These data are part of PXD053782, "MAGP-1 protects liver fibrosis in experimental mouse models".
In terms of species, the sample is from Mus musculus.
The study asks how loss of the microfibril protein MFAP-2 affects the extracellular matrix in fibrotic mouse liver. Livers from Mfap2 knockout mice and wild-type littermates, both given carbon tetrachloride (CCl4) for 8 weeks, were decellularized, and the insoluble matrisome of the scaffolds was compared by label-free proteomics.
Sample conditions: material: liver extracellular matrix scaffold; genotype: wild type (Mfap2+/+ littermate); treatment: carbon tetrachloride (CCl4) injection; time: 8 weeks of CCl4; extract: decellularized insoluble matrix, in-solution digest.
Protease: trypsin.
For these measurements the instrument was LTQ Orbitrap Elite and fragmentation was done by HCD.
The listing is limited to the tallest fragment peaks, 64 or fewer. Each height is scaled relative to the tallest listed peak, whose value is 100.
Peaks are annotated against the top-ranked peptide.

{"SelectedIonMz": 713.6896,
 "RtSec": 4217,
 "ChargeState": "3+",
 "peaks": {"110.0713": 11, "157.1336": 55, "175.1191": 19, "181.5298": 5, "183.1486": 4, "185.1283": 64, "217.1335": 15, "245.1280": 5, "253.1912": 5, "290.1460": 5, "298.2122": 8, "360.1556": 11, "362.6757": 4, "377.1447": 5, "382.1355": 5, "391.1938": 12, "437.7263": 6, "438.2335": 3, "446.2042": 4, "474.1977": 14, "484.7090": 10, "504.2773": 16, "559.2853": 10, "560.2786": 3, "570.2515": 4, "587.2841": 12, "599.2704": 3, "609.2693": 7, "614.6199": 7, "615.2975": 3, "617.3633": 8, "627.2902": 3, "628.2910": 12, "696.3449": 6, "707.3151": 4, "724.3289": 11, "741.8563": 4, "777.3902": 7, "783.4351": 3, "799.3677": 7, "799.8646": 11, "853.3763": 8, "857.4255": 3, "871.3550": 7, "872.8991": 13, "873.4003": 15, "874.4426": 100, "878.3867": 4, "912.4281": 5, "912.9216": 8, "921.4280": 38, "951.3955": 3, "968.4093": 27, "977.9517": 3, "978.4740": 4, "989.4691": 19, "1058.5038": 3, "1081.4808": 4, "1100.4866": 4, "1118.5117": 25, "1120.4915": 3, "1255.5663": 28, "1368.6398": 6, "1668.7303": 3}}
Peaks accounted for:
- Imm-H, 110.07
- a2, 157.13
- y1, 175.12
- b2, 185.13
- int PF-CO, 217.13
- int PF, 245.13
- y2, 290.15
- b3, 298.21
- int PFD, 360.16
- int FDN, 377.14
- int HED, 382.14
- y3, 391.19
- y7^2, 437.73
- int PFDN, 474.20
- y4, 504.28
- int PFDNL, 587.28
- y15^3, 614.62
- y5, 617.36
- y10^2, 628.29
- y12^2, 741.86
- y6, 777.39
- y13^2, 799.37
- y13^2+i, 799.86
- y7-NH3, 857.43
- y14^2, 872.90
- y14^2+i, 873.40
- y7, 874.44
- y15-H2O^2, 912.43
- y15-NH3^2, 912.92
- y15^2, 921.43
- y8, 989.47
- y9, 1118.51
- y10, 1255.57
Proposed peptide: ALLPFDNLHEDPC[+57.0215]LLTN[+0.9840]R, 99%
Modified residues: carbamidomethylation on C13 and deamidation on N17; Mass error: +0.2 ppm; Intensity explained: 77%; Cleavages seen: 15 of 17; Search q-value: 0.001; Protein match: Eosinophil peroxidase (Epx, P49290); Protein's organism: Mus musculus; Precursor neutral mass: 2138.047 Da; Order not fixed by the main ion series: A1-L2, N7-L8